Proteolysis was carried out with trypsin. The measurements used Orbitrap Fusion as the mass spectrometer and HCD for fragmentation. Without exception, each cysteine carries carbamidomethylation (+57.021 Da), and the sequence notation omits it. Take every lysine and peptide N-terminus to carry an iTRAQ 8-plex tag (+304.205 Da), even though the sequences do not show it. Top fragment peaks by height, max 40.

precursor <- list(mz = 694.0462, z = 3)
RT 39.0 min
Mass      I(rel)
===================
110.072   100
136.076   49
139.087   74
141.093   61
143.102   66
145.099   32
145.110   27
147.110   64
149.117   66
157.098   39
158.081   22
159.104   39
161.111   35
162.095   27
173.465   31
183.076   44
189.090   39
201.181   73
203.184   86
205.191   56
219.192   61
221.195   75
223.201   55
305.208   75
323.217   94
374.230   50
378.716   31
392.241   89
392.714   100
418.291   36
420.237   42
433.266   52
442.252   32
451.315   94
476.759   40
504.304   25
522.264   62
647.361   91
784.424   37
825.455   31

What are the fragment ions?
| m/z | ion |
|---|---|
| 110.072 | imm H |
| 392.241 | a(1) |
| 392.714 | b(4)²⁺ |
| 420.237 | b(1) |
| 442.252 | b(5)²⁺ |
| 451.315 | y(1) |
| 522.264 | b(6)²⁺ |
| 647.361 | b(3) |
| 784.424 | b(4) |
| 825.455 | y(5) |

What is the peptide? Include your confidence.
* DLNHVCVISETGK	0.99

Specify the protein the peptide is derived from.
Hypoxanthine-guanine phosphoribosyltransferase (HPRT1, Q45FY6), residues 201 to 213.

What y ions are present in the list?
y1 and y5.